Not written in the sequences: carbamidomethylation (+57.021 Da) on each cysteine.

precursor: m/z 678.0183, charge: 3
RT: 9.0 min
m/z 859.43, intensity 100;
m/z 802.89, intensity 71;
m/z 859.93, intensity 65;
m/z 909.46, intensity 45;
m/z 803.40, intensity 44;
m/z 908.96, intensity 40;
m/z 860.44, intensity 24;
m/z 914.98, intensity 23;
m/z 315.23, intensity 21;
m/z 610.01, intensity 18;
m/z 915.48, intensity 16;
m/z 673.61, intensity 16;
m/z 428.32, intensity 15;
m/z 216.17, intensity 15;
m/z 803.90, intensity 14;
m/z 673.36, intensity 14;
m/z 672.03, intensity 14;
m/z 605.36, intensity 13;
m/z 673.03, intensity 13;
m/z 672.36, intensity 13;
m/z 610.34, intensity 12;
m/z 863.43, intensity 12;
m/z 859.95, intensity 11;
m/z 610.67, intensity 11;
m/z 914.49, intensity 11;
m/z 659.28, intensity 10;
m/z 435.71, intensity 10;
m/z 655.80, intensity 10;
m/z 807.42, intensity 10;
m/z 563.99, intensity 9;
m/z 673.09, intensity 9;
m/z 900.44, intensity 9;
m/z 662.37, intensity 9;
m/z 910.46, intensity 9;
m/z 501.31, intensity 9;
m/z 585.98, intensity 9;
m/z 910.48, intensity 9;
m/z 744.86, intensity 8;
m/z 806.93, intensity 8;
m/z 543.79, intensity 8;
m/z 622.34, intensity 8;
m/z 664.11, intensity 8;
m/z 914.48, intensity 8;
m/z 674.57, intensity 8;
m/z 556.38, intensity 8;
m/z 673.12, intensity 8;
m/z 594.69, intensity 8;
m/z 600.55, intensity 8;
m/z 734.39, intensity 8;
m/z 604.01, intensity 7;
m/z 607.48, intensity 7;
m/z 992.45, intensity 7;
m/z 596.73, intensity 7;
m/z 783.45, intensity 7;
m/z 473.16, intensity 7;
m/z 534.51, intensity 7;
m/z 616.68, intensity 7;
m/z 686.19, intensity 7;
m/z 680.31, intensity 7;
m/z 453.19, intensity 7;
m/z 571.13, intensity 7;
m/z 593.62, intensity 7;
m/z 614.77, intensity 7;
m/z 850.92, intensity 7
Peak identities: 605.36 [y5] | 734.39 [y6 +E] | 863.43 [y7 +E] | 992.45 [y8 +E] | 802.89 [y14++] | 859.43 [y15++ +I] | 909.46 [y16++ +V] | 216.17 [b2 +SK] | 315.23 [b3 +V] | 428.32 [b4 +I] | 556.38 [b6 +GA] | 914.98 [b17++] | 610.34 [b17+++] | 672.03 [precursor-H2O+++]
Peptide candidates:
  SKVIGANKNQEEEKSGKW, probability 99%
Formula: C87H142N26O30
Calculated mass: 2031.0385 Da
Explained intensity: 38%
Bonds covered: 9 of 17
Protein: Thyroid hormone receptor-associated protein 3 (THRAP3, Q9Y2W1)
Taxon: Homo sapiens
Measured neutral mass: 2031.033 Da
Termini: one end was not made by the enzyme

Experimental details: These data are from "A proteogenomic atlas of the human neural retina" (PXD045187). The biological source of the sample is Homo sapiens. Sample conditions: material: neural retina; clinical group: healthy (no visual impairment). enzyme=chymotrypsin. Tandem mass spectra were obtained on timsTOF Pro 2. Fragments were measured at unit resolution, so match them within 0.5 m/z.